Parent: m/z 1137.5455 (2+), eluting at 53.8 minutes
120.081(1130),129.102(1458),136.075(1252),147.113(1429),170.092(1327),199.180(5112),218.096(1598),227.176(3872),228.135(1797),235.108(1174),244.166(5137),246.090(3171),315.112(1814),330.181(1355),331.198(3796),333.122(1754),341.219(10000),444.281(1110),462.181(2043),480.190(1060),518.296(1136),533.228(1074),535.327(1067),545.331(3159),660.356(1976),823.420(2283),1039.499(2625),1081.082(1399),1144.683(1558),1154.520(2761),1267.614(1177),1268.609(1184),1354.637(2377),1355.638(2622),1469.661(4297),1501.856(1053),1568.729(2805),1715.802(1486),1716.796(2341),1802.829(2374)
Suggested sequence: LINMSFVDSLDSEYDTLSPK
Estimated probability: 99%
PTMs: none
Chemical formula: C100H156N22O36S
Monoisotopic mass: 2273.0773 Da
Precursor error: -0.4 ppm
Bond coverage: 17 of 19
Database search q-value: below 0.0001
Order not shown by the fragments: S12-E13
Peak identities: 341.219 b3; 244.166 y2; 199.180 a2; 1469.661 y13; 227.176 b2; 331.198 y3; 246.090 int. NM; 545.331 y5; 1568.729 y14; 1154.520 y10; 1039.499 y9; 1355.638 y12+i; 1354.637 y12; 1802.829 y16; 1716.796 y15+i; 823.420 y7; 660.356 y6; 315.112 int. NMS-H2O; 228.135 int. IN; 333.122 int. NMS; 218.096 int. NM-CO; 1715.802 y15; 129.102 y1-H2O; 147.113 y1; 136.075 Imm-Y; 1268.609 y11+i; 1267.614 y11; 235.108 int. SF; 120.081 Imm-F; 444.281 y4; 480.190 int. NMSF

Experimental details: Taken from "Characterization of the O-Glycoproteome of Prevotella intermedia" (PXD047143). organism=Prevotella intermedia ATCC 25611 = DSM 20706. Sample details: strain: ATCC 25611. Proteins were cut into peptides with trypsin. What were the spectra measured on? Orbitrap Fusion Lumos.